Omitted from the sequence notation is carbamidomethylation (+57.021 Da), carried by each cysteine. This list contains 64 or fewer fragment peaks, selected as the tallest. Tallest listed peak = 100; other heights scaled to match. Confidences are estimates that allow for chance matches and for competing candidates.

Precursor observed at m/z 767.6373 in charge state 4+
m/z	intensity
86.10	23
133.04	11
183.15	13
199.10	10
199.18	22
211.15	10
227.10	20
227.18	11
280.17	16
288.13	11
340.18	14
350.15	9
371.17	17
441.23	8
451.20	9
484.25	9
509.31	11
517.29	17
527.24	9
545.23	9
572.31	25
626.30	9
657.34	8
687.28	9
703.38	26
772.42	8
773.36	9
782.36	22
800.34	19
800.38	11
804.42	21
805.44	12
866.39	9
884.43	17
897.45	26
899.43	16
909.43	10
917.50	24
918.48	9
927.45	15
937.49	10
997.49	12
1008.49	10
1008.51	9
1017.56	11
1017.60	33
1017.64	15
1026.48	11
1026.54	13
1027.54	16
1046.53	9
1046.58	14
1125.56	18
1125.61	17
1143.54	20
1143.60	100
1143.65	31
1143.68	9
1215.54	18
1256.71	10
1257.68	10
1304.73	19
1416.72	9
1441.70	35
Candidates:
* LLPDHTYSVVSGGDPLCIPELTWEQLK (90%)
PTMs: only the fixed ones
Precursor mass error: -5.6 ppm
Share of listed intensity explained: 42%
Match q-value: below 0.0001
Organism: Homo sapiens
Precursor neutral mass: 3066.520 Da
Peak labels: 1143.60 = y9 | 1441.70 = b14 | 703.38 = y5 | 572.31 = y9^2 | 917.50 = y7 | 86.10 = imm(L/I) | 199.18 = a2 | 804.42 = y6 | 371.17 = internal-PLC | 517.29 = y4 | 1125.61 = b10 | 1027.54 = b9 iso1 | 927.45 = b8 | 1026.54 = b9 | 227.18 = b2 | 1256.71 = y10 | 350.15 = internal-PDH | 1008.51 = b9-18 | 1416.72 = y11 | 441.23 = internal-PELT

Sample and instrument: The biological source of the sample is Homo sapiens. Protein digestion was performed with trypsin. Instrument used: TripleTOF 5600.